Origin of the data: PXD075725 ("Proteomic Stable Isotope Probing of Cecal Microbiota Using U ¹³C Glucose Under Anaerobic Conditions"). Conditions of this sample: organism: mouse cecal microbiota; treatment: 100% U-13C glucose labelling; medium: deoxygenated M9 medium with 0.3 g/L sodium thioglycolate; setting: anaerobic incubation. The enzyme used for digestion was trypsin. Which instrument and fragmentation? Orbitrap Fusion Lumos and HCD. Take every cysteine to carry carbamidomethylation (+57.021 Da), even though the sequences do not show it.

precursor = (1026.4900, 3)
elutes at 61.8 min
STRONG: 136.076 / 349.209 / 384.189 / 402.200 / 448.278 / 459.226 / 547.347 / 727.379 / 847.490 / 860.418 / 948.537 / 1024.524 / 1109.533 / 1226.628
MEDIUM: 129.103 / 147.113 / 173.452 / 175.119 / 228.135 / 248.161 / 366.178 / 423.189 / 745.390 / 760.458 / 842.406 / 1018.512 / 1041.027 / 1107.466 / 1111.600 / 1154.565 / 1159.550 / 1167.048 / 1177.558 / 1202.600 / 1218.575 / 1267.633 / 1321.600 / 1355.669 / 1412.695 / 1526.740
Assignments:
147.113	y1 +K
248.161	y2 +T
349.209	y3 +T
448.278	y4 +V
547.347	y5 +V
760.458	y7 +NV
847.490	y8 +S
948.537	y9 +T
1111.600	y10 +Y
1226.628	y11 +D
1355.669	y12 +E
1412.695	y13 +G
1526.740	y14 +N
1109.533	y21²⁺
1167.048	y22²⁺ +D
402.200	b5
745.390	b8 +PFV
860.418	b9 +D
1177.558	b12 +PGY
129.103	y1-H2O
384.189	b5-H2O
727.379	b8-H2O
842.406	b9-H2O
1159.550	b12-H2O
228.135	int. LN
459.226	int. PFVD
136.076	immonium Y
Candidate peptides:
1) ATAGTPFVDPGYSSSLNGEDYTSNVVVTTK - 0.99
Modifications: none
Formula: C134H205N33O50
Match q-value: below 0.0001
Measured neutral mass: 3076.448 Da